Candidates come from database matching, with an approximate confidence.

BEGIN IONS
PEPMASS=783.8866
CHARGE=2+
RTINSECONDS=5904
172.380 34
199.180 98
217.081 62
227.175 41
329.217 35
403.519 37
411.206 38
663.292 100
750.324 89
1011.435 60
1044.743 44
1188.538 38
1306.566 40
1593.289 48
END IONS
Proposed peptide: LISELNFSPC[Carbamidomethyl]QMK
Probability: 0.90
Next best: none found
PTMs: carbamidomethylation on C10 | Elemental formula: C68H111N17O21S2 | Monoisotopic mass: 1565.7582 Da | Mass error: +0.3 ppm | Explained intensity: 59% | Protein match: Presequence protease, mitochondrial (PITRM1, A0A671YWV9) | Residues the ladder does not order: S3-L5, N6-F7, P9-K13
Matched peaks: 663.292 = y5, 750.324 = y6 +S, 1011.435 = y8 +NF, 227.175 = b2 +LI, 199.180 = a2, 217.081 = internal SE

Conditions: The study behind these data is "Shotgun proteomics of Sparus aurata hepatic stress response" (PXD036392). Organism(s): Sparus aurata. Conditions of this sample: material: liver; trial: net handling; time: 45 days. For digestion, trypsin was used. Instrument: Q Exactive.